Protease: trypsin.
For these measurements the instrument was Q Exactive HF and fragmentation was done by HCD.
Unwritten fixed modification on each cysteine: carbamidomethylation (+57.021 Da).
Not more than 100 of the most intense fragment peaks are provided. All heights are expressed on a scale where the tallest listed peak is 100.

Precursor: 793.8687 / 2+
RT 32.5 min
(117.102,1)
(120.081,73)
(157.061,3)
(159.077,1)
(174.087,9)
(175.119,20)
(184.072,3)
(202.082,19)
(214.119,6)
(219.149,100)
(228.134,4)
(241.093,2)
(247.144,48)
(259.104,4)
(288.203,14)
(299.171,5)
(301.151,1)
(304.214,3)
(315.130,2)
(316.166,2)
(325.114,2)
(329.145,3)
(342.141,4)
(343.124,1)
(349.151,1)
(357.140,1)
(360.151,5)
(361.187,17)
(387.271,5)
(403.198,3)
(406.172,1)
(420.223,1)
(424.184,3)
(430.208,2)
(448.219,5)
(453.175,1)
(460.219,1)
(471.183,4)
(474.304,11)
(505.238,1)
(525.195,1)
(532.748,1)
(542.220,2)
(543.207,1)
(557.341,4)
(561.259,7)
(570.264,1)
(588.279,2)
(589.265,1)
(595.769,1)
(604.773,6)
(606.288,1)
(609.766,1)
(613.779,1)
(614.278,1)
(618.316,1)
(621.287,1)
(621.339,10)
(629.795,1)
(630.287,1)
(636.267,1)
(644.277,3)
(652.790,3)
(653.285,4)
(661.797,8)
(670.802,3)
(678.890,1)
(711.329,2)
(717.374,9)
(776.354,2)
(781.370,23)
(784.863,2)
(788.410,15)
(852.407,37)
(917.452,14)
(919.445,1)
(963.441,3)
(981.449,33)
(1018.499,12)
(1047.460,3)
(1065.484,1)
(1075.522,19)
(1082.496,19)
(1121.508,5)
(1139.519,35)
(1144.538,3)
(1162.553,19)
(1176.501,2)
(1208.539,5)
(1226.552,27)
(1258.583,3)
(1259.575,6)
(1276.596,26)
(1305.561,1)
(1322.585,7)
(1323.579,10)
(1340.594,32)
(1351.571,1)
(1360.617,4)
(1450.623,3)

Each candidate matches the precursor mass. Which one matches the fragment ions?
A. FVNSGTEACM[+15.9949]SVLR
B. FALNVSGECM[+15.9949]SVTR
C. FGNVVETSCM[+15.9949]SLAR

The answer is A, FVNSGTEACM[+15.9949]SVLR. The number of matched b and y ions is 20 for A, 1 for B and 1 for C.

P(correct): 99%
Peaks accounted for:
- 219.149: a2
- 120.081: immonium F
- 247.144: b2
- 852.407: y7
- 1139.519: y10
- 981.449: y8
- 1340.594: y12
- 1226.552: y11
- 1276.596: y12-CH4SO
- 781.370: y6
- 175.119: y1
- 202.082: internal NS
- 1082.496: y9
- 1162.553: y11-CH4SO
- 1075.522: y10-CH4SO
- 361.187: b3
- 788.410: y7-CH4SO
- 288.203: y2
- 917.452: y8-CH4SO
- 1018.499: y9-CH4SO
- 474.304: y4
- 621.339: y5
- 1323.579: y12-H2O iso1
- 717.374: y6-CH4SO
- 174.087: internal NS-CO
- 661.797: y12-H2O²⁺
- 1322.585: y12-H2O
- 561.259: y10-H2O²⁺
- 214.119: internal VN
- 604.773: y11-H2O²⁺
- 387.271: y3
- 1208.539: y11-H2O
- 360.151: internal NSGT
- 448.219: b4
- 1121.508: y10-H2O
- 259.104: internal NSG
- 557.341: y5-CH4SO
- 963.441: y8-H2O
- 670.802: y12²⁺
- 184.072: internal NS-H2O
- 784.863: parent-H2O²⁺
- 588.279: b6-H2O
- 430.208: b4-H2O
- 711.329: y13-H2O²⁺
- 241.093: internal NSG-H2O
- 570.264: y10²⁺
- 420.223: a4
- 301.151: internal VNS
- 589.265: b6-NH3
- 606.288: b6
- 614.278: y11²⁺ iso1
- 505.238: b5
- 532.748: y9-H2O²⁺
- 613.779: y11²⁺
- 159.077: internal GT